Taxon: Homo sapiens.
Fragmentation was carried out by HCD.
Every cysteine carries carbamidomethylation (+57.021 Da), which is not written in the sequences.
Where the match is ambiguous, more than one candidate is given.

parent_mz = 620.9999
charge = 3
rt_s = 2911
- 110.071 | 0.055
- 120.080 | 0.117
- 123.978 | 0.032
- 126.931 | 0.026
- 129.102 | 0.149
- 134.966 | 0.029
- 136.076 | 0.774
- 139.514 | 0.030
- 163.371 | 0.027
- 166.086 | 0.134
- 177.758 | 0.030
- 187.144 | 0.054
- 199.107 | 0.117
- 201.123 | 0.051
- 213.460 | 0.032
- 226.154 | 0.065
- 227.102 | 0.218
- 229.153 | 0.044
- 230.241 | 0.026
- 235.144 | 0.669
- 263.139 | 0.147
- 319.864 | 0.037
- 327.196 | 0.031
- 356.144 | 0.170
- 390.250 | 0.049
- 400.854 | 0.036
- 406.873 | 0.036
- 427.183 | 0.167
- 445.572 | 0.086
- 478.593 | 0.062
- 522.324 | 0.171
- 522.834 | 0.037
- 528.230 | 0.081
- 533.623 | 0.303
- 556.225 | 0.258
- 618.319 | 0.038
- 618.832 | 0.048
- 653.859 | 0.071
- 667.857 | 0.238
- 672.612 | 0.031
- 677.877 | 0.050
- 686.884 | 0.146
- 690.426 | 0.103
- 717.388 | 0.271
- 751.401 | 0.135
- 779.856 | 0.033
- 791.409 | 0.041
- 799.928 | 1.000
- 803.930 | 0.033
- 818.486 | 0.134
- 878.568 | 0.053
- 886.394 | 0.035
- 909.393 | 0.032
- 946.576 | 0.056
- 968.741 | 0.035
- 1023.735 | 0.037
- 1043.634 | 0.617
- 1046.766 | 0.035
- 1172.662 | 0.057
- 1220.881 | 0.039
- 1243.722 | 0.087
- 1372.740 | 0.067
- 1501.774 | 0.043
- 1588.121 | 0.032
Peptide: VYPEEAEPKQGRIVVF, firm
Chemical formula: C86H133N21O25
Calculated monoisotopic mass: 1859.9781 Da
Error: -0.1 ppm
Backbone bonds with an ion: 10 of 15
Protein match: DNA damage-binding protein 1 (DDB1, Q16531)
Residues: 836-851
Organism: Homo sapiens
Precursor neutral mass: 1859.978 Da
Order not shown by the fragments: V1-Y2, G11-V15
Fragment matches: 120.080 [Imm-F], 136.076 [Imm-Y], 166.086 [y1], 199.107 [int. PE-CO], 226.154 [int. PK], 227.102 [int. PE], 235.144 [a2], 263.139 [b2], 356.144 [int. PEE], 427.183 [int. PEEA], 522.324 [y9++], 533.623 [y14+++], 556.225 [int. PEEAE], 677.877 [y12-H2O++], 686.884 [y12++], 690.426 [y6], 751.401 [y13++], 791.409 [y14-NH3++], 799.928 [y14++], 818.486 [y7], 946.576 [y8], 1043.634 [y9], 1172.662 [y10], 1243.722 [y11], 1372.740 [y12], 1501.774 [y13]